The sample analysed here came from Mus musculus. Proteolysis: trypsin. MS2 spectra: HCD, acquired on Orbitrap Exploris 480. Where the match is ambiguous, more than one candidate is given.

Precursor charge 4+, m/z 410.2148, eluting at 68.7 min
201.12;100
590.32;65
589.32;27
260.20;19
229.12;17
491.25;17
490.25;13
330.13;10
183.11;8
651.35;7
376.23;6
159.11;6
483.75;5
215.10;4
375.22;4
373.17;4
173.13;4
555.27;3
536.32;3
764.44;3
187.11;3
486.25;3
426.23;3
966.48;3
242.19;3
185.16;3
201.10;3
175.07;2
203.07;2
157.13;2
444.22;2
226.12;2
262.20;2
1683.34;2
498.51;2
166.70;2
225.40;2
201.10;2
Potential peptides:
#1 KDEISVDSLDFNKK	90%
Mods: none
Calculated mass: 1636.8308 Da
Error: -0.4 ppm
Backbone bonds with an ion: 7 of 13
Stretches of unproven order: K1-E3, S5-V6, F11-K14
Peak identities:
- b2-H2O, 226.12
- b3, 373.17
- y7^2, 426.23
- y8^2, 483.75
- b4, 486.25
- y4, 536.32
- b5-H2O, 555.27
- y5, 651.35
- y6, 764.44
- y8, 966.48